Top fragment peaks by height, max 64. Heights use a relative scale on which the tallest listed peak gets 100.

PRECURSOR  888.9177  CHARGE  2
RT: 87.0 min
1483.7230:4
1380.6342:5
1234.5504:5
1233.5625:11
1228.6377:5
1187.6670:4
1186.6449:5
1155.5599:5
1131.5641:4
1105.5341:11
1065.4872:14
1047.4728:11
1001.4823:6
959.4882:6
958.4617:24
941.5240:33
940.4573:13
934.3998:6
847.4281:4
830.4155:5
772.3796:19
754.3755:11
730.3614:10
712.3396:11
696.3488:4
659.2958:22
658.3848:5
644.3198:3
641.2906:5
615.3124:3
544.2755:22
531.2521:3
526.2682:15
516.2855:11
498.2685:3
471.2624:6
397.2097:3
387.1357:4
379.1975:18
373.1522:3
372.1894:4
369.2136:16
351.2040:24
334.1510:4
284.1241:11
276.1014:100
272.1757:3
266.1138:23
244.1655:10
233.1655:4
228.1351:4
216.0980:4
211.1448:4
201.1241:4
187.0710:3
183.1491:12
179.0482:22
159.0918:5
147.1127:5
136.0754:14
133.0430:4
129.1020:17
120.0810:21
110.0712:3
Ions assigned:
mz,ion
179.0482,y1 +C(cam)
276.1014,y2 +P
934.3998,y8
1047.4728,y9 +I
1233.5625,y10 +W
1380.6342,y11 +F
187.0710,b2 +EG
284.1241,b3 +P
397.2097,b4 +L
544.2755,b5 +F
730.3614,b6 +W
958.4617,b8 +ID
387.1357,y3-NH3
266.1138,b3-H2O
379.1975,b4-H2O
526.2682,b5-H2O
712.3396,b6-H2O
940.4573,b8-H2O
1483.7230,b13-H2O
369.2136,a4
516.2855,a5
183.1491,internal PL-CO
211.1448,internal PL
372.1894,internal DKQ
120.0810,imm(F)
133.0430,imm(C(cam))
159.0918,imm(W)
Sequence: EGPLFWIDTADKQPC(cam)
Est. probability: 99%
Mods: carbamidomethylation on C15
Elemental formula: C80H117N19O25S
Calculated mass: 1775.8189 Da
Precursor mass error: +1.1 ppm
Matched intensity: 57%
Bonds covered: 9 of 14
Precursor neutral mass: 1775.821 Da
Cleavage: one end was not made by the enzyme
Order not fixed by the main ion series: E1-G2, T9-Q13

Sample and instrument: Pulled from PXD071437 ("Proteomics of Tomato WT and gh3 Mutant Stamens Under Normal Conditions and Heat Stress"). Derived from Solanum lycopersicum. Experimental condition: strain: Micro-Tom; material: stamens from 10 mm floral buds. The digestion used trypsin. Acquisition was done on Q Exactive.